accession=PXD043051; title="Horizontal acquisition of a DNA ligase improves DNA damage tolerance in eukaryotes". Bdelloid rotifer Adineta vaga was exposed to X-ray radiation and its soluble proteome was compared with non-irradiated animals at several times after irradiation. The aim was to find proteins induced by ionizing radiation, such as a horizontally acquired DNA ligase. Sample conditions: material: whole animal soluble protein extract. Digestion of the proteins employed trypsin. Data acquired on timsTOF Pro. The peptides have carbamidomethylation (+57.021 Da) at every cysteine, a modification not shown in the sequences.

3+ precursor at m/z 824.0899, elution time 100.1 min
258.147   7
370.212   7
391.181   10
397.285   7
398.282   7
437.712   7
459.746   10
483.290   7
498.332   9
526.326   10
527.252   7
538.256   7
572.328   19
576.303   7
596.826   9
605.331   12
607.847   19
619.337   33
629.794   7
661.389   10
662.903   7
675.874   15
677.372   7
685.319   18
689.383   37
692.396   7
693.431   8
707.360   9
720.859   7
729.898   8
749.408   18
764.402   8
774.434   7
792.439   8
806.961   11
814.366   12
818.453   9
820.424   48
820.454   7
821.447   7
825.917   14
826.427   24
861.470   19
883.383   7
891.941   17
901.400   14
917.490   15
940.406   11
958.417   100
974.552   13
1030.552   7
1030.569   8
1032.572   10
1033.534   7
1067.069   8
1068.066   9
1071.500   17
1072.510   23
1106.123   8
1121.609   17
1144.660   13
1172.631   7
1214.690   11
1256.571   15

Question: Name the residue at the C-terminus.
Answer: That is lysine (K).

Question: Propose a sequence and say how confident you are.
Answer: LGIIEYMPLLAGQLGSEFFDEK
Match confidence: confident

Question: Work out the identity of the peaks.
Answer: 958.417 -> y8; 820.424 -> b7; 689.383 -> b6; 685.319 -> y5; 1071.500 -> y9; 917.490 -> b8; 1256.571 -> y11; 825.917 -> y15++; 901.400 -> y7; 814.366 -> y6; 940.406 -> y8-H2O; 1214.690 -> b11; 526.326 -> b5; 391.181 -> y3; 498.332 -> a5; 1030.569 -> b9; 792.439 -> a7; 370.212 -> internal LAGQ; 883.383 -> y7-H2O; 538.256 -> y4; 258.147 -> y2-H2O; 397.285 -> b4; 720.859 -> y13++; 527.252 -> y9-H2O++

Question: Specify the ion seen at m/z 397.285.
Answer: m/z: 397.285 | Ion: b4 | Description: the first 4 residues (LGII), charge 1+